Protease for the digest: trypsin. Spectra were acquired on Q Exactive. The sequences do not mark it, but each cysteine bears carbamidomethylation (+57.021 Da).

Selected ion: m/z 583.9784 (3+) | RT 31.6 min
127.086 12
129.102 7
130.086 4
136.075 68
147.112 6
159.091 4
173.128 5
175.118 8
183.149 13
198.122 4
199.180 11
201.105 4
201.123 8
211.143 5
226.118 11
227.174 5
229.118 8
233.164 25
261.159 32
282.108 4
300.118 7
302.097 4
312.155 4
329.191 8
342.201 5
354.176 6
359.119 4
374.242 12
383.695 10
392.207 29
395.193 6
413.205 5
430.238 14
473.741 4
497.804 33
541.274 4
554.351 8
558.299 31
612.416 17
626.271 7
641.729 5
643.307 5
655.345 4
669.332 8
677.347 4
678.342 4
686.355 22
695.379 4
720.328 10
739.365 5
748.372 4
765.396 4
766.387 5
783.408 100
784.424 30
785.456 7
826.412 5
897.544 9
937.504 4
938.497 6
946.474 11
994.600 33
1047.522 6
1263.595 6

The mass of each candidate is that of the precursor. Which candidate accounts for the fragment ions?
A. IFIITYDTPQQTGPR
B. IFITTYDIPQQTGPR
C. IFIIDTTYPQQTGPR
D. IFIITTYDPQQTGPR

Choice C, IFIIDTTYPQQTGPR. b and y ions matched in the spectrum: 10 for A, 9 for B, 13 for C and 10 for D.

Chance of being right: 0.99
Labelled peaks: y7+ 783.408; Y immonium 136.075; b2+ 261.159; y5+ 558.299; y7++ 392.207; a2+ 233.164; y6+ 686.355; y4+ 430.238; b3+ 374.242; y8+ 946.474; int(PQ) 226.118; int(II-CO) 199.180; y7-NH3++ 383.695; y6-NH3+ 669.332; int(ID-CO) 201.123; y1+ 175.118; int(ID) 229.118; y3+ 329.191; y9+ 1047.522; y11+ 1263.595; int(PQQ) 354.176; int(II) 227.174; y7-NH3+ 766.387; int(IID) 342.201; y7-H2O+ 765.396; int(PQ-CO) 198.122; y5-NH3+ 541.274; y8++ 473.741